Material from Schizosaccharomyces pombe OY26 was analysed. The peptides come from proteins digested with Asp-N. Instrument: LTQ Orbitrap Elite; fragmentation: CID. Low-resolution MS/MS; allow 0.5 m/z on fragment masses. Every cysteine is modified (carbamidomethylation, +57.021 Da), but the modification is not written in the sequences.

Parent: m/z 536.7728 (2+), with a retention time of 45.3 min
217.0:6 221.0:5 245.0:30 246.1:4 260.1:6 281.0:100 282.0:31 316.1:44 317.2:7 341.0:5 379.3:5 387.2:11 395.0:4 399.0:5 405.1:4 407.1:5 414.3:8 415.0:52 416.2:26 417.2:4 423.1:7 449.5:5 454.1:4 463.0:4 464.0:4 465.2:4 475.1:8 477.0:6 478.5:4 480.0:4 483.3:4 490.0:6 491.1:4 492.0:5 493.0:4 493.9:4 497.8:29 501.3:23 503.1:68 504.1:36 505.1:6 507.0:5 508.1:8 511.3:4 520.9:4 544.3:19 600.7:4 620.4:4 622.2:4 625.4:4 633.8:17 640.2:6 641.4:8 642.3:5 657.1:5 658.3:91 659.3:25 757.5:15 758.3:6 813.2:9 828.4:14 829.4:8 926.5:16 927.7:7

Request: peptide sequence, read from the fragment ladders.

With a charge of 2+, the precursor at m/z 536.7728 amounts to 1071.531 Da as a neutral molecule.

The y-ion series, read from the C-terminus, with a start of 19.018 (water plus a proton):
y2 260.1: +241.1 = a gap, perhaps K/Q + L/I
y3 416.2: +156.1 = R
y4 544.3: +128.1 = K/Q
y5 658.3: +114.0 = N
y6 757.5: +99.2 = V
y7 828.4: +70.9 = A
Final y -> MH+: 244.1 = a gap, perhaps D + E, or F + P, or L/I + M, or M(+15.99) + P

The b-ion series, read from the N-terminus, with a start of 1.007 (one proton):
b2 245.0: +244.0 = a gap, perhaps D + E, or F + P, or L/I + M, or M(+15.99) + P
b3 316.1: +71.1 = A
b? 813.2: +497.1 = residues not identified by this step
b? 926.5: +113.3 = L/I
Between the last b ion and the whole peptide (MH+ - H2O): 128.0 = K/Q

That gives [gap 244.0]AVN(K/Q)RL(K/Q); these steps do not settle the rest. Each L may be isoleucine.

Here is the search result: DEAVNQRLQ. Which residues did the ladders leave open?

Gap 244.0 -> DE (244.070)
The whole peptide comes to 1071.531 Da, against 1071.531 measured.

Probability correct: 99%
Explained peaks: a2 217.0; b2 245.0; y2 260.1; b3 316.1; a4 387.2; b4 or y7^2+ 415.0; y3 416.2; y3 isotope 417.2; a5 501.3; y4 544.3; b6-NH3 640.2; y5 658.3; y5 isotope 659.3; y6 757.5; y6 isotope 758.3; b7 813.2; y7 828.4; y7 isotope 829.4; b8 926.5